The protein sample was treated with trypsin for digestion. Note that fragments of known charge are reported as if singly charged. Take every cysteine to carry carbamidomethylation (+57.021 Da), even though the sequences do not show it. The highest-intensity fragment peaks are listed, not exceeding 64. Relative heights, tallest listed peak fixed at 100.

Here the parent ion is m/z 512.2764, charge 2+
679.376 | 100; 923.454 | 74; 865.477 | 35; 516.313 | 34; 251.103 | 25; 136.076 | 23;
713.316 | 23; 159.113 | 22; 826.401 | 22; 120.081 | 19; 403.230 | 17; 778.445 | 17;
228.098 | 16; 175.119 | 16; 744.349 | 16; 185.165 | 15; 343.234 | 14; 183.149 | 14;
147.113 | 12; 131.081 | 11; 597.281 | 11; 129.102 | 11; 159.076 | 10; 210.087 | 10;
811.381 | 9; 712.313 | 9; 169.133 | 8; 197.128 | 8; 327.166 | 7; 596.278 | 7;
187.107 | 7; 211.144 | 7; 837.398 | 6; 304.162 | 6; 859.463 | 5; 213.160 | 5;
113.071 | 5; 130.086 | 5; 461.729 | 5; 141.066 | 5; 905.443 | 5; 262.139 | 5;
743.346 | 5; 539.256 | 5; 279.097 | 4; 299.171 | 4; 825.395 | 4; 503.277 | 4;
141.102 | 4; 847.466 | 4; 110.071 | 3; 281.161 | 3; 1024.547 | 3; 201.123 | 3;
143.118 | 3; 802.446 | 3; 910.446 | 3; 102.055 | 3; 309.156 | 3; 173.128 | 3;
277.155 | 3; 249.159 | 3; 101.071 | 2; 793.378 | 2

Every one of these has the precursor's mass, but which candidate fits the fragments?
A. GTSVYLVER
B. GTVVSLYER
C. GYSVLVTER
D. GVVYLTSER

Option A.

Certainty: almost certain, 99%
Fragment annotation:
102.055: E immonium
131.081: a2
136.076: Y immonium
141.066: b2-H2O
159.076: b2
159.113: internal SV-CO
175.119: y1
185.165: internal LV-CO
187.107: internal SV
213.160: internal LV
228.098: b3-H2O
249.159: internal YL-CO
277.155: internal YL
304.162: y2
327.166: b4-H2O
403.230: y3
503.277: precursor-H2O²⁺
516.313: y4
679.376: y5
778.445: y6
847.466: y7-H2O
865.477: y7